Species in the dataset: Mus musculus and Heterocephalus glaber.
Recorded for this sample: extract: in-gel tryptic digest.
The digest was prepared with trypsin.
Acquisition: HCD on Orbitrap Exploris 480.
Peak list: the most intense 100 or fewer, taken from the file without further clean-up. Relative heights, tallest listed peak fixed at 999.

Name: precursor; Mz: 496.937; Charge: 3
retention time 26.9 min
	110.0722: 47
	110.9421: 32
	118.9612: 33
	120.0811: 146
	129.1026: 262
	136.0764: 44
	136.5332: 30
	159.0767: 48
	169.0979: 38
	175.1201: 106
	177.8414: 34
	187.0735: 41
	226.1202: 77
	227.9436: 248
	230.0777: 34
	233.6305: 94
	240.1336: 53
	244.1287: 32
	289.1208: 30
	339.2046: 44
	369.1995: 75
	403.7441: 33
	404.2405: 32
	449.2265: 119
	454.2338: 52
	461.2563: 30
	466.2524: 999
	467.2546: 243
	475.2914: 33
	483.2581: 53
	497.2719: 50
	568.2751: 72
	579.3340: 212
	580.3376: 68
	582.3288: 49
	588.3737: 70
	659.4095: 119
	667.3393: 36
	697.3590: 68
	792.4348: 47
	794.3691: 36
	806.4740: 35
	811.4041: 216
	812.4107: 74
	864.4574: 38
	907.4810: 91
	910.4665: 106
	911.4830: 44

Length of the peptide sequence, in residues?
Residue count: 14.

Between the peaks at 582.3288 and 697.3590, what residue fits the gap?
The peaks are 115.0302 apart, matching aspartate (D) with residue mass 115.0269.

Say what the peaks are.
175.1201 y1, 369.1995 y3, 466.2524 y4, 233.6305 y4^2+, 579.3340 y5, 792.4348 y7, 907.4810 y8, 454.2338 y8^2+, 244.1287 b2, 483.2581 b5, 582.3288 b6, 697.3590 b7, 811.4041 b8, 910.4665 b9, 449.2265 y4-NH3, 226.1202 b2-H2O, 794.3691 b8-NH3, 169.0979 internal PA, 230.0777 internal DN, 240.1336 internal PAA, 339.2046 internal PAAV, 568.2751 internal PAAVDN, 110.0722 Imm-H, 467.2546 y4 isotope, 580.3376 y5 isotope, 812.4107 b8 isotope

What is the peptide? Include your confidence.
DKPAAVDNVLPGHR
Assignment confidence: high, 98%
Could also be: n/a

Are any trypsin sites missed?
No missed cleavages.